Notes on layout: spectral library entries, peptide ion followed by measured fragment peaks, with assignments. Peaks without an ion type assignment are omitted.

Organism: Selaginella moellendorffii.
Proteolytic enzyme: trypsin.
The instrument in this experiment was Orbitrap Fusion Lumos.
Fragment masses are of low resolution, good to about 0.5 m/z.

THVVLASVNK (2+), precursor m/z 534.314
830.72	32 (y8 isotope)
829.75	60 (y8)
807.75	13 (b8)
789.63	7 (b8-H2O)
731.59	12 (y7 isotope)
730.62	44 (y7)
632.54	10 (y6 isotope)
631.57	20 (y6)
621.67	15 (b6)
525.65	100 (parent-H2O^2+)
518.53	28 (y5)
484.12	15 (y9^2+)
447.39	11 (y4)
437.38	8 (b4)
419.36	17 (b4-H2O)
338.27	24 (b3)
239.21	16 (b2)
Assignment confidence: 99%

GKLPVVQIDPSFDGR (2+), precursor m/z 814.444
1397.08	15 (b13)
1330.94	38 (y12 isotope)
1330.01	57 (y12)
1133.88	31 (y10)
1034.79	46 (y9)
951.86	27 (b9 isotope)
950.82	84 (b9)
906.62	21 (y8)
835.73	18 (b8)
793.57	25 (y7)
722.30	78 (y13^2+)
679.56	40 (y6 isotope)
678.49	100 (y6)
665.59	46 (y12^2+)
594.54	15 (b6)
Assignment confidence: 99%

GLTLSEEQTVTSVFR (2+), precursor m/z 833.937
1345.92	18 (b13)
1327.95	29 (b13-H2O)
1283.99	20 (y11 isotope)
1282.91	66 (y11)
1195.91	31 (y10)
1159.73	34 (b11)
1141.81	31 (b11-H2O)
1067.74	24 (y9 isotope)
1066.83	44 (y9)
1059.87	20 (b10 isotope)
1058.74	43 (b10)
959.69	23 (b9)
941.77	20 (b9-H2O)
937.73	38 (y8)
919.67	17 (y8-H2O)
824.92	78 (parent-H2O^2+)
810.71	25 (y7 isotope)
809.67	40 (y7)
730.45	21 (b7)
708.72	34 (y6)
610.47	25 (y5 isotope)
609.54	100 (y5)
508.36	52 (y4)
322.35	20 (y2)
Assignment confidence: 99%